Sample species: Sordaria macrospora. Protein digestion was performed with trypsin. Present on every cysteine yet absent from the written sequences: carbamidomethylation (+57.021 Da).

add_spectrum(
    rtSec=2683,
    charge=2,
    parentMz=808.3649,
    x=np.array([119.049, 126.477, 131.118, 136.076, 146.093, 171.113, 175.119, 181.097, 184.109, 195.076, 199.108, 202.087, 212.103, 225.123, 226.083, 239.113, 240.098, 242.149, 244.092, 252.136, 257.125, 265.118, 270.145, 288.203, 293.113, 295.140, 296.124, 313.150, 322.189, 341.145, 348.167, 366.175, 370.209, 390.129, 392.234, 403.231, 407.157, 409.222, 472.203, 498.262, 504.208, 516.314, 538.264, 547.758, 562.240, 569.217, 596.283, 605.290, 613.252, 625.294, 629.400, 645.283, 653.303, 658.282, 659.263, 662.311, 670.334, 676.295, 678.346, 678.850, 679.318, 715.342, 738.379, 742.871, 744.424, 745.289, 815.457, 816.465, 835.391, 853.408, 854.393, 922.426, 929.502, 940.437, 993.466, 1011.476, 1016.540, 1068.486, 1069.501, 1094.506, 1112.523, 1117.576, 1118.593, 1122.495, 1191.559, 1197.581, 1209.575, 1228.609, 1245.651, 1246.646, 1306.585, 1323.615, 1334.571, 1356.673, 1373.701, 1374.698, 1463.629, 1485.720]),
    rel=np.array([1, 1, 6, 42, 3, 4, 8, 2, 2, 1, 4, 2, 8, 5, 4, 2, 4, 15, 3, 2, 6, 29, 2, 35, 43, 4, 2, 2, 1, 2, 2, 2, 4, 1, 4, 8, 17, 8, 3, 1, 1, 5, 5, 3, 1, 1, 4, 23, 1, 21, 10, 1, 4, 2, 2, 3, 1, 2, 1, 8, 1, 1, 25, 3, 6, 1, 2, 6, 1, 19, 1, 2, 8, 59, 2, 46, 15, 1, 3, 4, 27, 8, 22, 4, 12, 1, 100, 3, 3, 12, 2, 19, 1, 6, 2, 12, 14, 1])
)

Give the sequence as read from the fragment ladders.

The precursor sits at m/z 808.3649 with charge 2+, so the neutral mass is 1614.715 Da.

y fragments, read from the C-terminus, starting with one water and one proton (19.018):
y1 175.119: +156.101 = R
y2 322.189: +147.070 = F
y3 409.222: +87.033 = S
y4 538.264: +129.042 = E
y5 625.294: +87.030 = S
y6 738.379: +113.085 = L/I
y7 853.408: +115.029 = D
y8 940.437: +87.029 = S
y9 1011.476: +71.039 = A
y10 1112.523: +101.047 = T
y11 1209.575: +97.052 = P
y12 1323.615: +114.040 = N
Last y ion to whole peptide (MH+): 292.11 = a mass that would fit E + Y

b ladder, starting at 1.007 for a proton, read from the N-terminus:
b2 293.113: +292.106 = a mass that would fit E + Y
b3 407.157: +114.044 = N
b4 504.208: +97.051 = P
b6 676.295: +172.087 = a mass that would fit A + T

Together the steps give (292.106 Da)NPTASDLSESFR, with each open stretch written as its mass. L stands for leucine or isoleucine, which have the same mass.

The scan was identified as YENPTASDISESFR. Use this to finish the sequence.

- YE: calculated 292.106, observed 292.106
Calculated mass 1614.716 Da; observed 1614.715 Da.

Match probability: 99%
Labelled peaks: imm(Y) at 136.08, internal PT-CO at 171.11, y1 at 175.12, internal PT-H2O at 181.10, internal NP-CO at 184.11, internal PT at 199.11, internal NP at 212.10, internal EN-H2O at 226.08, internal EN at 244.09, internal PTA-H2O at 252.14, a2 at 265.12, internal PTA at 270.15, b2 at 293.11, internal NPT-H2O at 295.14, internal NPT at 313.15, y2 at 322.19, internal ENP at 341.15, b3-NH3 at 390.13, b3 at 407.16, y3 at 409.22, internal PTASD at 472.20, b4 at 504.21, y4 at 538.26, y10-H2O(2+) at 547.76, y11-H2O(2+) at 596.28, y11(2+) at 605.29, y5 at 625.29, y12-H2O(2+) at 653.30, b6-H2O at 658.28, b6-NH3 at 659.26, y12(2+) at 662.31, b6 at 676.30, y6 at 738.38, y7-H2O at 835.39, y7 at 853.41, y8-H2O at 922.43, y8 at 940.44, y9-H2O at 993.47, y9 at 1011.48, y10-H2O at 1094.51, y10 at 1112.52, y11-H2O at 1191.56, y11 at 1209.58, y12-NH3 at 1306.59, y12 at 1323.62